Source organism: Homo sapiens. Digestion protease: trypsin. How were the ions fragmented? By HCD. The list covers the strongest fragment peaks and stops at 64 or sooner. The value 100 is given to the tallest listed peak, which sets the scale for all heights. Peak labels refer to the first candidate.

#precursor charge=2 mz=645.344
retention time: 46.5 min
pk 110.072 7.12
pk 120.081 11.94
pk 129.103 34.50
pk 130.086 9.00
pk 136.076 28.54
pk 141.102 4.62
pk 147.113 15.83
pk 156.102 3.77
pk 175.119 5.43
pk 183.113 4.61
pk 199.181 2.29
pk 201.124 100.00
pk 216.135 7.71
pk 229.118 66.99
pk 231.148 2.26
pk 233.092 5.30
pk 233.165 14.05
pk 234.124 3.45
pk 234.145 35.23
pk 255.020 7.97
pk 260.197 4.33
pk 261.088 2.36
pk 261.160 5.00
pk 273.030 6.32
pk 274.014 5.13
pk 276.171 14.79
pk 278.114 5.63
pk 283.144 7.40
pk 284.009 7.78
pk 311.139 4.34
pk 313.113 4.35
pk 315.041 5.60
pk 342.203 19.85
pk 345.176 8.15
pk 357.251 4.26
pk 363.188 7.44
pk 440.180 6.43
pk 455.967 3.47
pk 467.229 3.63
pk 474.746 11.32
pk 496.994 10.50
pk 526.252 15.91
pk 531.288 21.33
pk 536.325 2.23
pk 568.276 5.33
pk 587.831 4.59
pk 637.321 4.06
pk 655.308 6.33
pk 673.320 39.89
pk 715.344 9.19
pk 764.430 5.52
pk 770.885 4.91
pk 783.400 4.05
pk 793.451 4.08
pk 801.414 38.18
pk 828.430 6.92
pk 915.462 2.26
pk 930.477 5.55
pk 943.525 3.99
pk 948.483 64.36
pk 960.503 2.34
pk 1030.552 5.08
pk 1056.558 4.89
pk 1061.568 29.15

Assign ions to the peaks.
201.124 a2
229.118 b2
948.483 y7
673.320 y5
801.414 y6
234.145 y2
129.103 y1-H2O
1061.568 y8
136.076 immonium Y
531.288 y8 2+
342.203 b3
526.252 y4
147.113 y1
276.171 internal FK
233.165 internal IF-CO
120.081 immonium F
474.746 y7 2+
130.086 y1-NH3
345.176 y3-H2O
216.135 y2-H2O
363.188 y3
283.144 internal FY-CO
440.180 internal FYE
655.308 y5-H2O
930.477 y7-H2O
764.430 b6
568.276 internal KFYE
261.160 internal IF
587.831 y9 2+
311.139 internal FY
783.400 y6-H2O
536.325 internal IFKF

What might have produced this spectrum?
1) DIIFKFYESK (99%)

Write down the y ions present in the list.
y1, y2, y3, y4, y5, y6, y7, y8 and y9.

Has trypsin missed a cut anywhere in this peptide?
1 left uncut: after K5.

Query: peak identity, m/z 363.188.
The annotation at m/z 363.188 is y3, which stands for the last 3 residues (ESK), charge 1+.